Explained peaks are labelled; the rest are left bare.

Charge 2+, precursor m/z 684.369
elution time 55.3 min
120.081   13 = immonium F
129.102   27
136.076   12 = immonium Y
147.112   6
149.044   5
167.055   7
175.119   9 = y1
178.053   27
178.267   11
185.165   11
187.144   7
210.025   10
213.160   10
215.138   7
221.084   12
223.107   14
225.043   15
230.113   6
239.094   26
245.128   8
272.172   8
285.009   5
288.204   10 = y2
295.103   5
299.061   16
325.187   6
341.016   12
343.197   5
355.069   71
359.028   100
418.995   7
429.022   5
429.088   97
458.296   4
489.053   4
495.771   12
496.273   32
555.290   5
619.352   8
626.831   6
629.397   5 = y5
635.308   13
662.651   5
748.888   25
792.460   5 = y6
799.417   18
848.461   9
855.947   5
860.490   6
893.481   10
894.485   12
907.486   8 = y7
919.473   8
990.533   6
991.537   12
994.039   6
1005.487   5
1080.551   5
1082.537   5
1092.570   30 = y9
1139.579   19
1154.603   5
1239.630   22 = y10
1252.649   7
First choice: KFGQDYVLELR (good)
Bond coverage: 7 of 10
Source protein: ATP-binding cassette sub-family A member 6 (Abca6, Q8K441)
Position in protein: 1510-1520
Species: Mus musculus
Precursor neutral mass: 1366.723 Da

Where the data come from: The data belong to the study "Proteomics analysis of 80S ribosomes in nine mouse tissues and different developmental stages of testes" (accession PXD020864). The sample was sourced from Mus musculus. Experimental condition: material: liver; time: adult; extract: 80S ribosome (monosome) proteins. The digestion used trypsin. MS2 spectra: HCD, acquired on Orbitrap Fusion Lumos.